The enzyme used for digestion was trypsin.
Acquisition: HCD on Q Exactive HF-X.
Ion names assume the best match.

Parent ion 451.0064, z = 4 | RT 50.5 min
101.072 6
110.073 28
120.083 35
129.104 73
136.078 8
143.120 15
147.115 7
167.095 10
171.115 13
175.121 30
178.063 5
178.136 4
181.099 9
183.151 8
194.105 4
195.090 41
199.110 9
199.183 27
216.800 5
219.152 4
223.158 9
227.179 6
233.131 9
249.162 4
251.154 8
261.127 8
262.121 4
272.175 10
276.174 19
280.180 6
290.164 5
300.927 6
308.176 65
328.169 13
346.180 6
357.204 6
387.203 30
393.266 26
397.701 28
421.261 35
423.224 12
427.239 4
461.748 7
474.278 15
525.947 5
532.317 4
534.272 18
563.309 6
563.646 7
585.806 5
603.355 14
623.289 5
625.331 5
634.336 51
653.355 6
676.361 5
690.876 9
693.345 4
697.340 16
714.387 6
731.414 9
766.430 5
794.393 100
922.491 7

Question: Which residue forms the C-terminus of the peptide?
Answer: Residue: arginine (R).

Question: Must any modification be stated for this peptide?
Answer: No modifications to list.

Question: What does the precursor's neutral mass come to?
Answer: The calculation (m/z − 1.00728) × 4 returns 1799.996 Da.

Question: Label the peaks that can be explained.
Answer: {"175.121": "y_1+", "387.203": "y_3+", "194.105": "y_3++", "534.272": "y_4+", "697.340": "y_5+", "794.393": "y_6+", "397.701": "y_6++", "922.491": "y_7+", "461.748": "y_7++", "585.806": "y_9++", "634.336": "y_10++", "423.224": "y_10+++", "690.876": "y_11++", "563.309": "y_14+++", "227.179": "b_2+", "421.261": "b_4+", "625.331": "y_10-H2O++", "199.183": "a_2+", "393.266": "a_4+", "143.120": "internal LG-CO", "167.095": "internal GH-CO", "171.115": "internal LG", "181.099": "internal PT-H2O", "195.090": "internal GH", "199.110": "internal PT", "223.158": "internal HI-CO", "233.131": "internal PY-CO", "251.154": "internal HI", "261.127": "internal PY", "276.174": "internal FK", "308.176": "internal LGH", "328.169": "internal PTF-H2O", "346.180": "internal PTF", "474.278": "internal PTFK", "110.073": "Imm-H", "120.083": "Imm-F", "136.078": "Imm-Y", "563.646": "y_14+++ iso1"}

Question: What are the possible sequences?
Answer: ILGHIPTFKPYFPDR (0.99)

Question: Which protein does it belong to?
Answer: Quinone-dependent D-lactate dehydrogenase (dld, A0AB35FX32, Leuconostoc gelidum), residues 341 to 355 (other genes whose proteins hold it: 1).

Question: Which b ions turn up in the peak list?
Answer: b2 and b4.

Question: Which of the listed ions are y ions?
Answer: y1, y3, y4, y5, y6, y7, y9, y10, y11 and y14.

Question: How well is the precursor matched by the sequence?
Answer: The calculated m/z equals 451.0003; accordingly, the error equals +13.4 ppm.